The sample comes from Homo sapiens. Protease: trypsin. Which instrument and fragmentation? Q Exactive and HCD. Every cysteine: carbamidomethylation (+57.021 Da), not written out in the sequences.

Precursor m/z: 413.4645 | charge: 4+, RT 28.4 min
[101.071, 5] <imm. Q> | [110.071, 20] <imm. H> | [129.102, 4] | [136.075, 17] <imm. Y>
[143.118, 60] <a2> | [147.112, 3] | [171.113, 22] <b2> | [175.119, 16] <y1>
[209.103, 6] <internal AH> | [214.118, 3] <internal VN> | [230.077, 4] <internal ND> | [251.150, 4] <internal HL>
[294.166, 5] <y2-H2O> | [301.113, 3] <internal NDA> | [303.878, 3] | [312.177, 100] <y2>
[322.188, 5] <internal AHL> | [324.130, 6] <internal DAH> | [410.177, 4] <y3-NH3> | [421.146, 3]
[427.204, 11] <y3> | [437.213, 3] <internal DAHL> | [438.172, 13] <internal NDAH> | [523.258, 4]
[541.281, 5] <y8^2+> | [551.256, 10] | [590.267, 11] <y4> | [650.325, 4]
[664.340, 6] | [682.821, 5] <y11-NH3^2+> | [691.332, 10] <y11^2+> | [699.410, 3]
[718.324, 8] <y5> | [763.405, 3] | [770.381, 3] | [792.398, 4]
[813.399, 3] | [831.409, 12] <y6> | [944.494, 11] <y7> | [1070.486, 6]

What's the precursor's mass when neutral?
M = (m/z − 1.00728) × 4 = 1649.829 Da.

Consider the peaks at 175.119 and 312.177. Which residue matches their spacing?
Subtraction gives 137.058, which matches the residue mass of histidine (H) (137.059).

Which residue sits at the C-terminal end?
Arginine (R).

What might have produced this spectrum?
VAVNDAHLLQYN(deam)HR
Conf.: 0.99
Runners-up: nothing close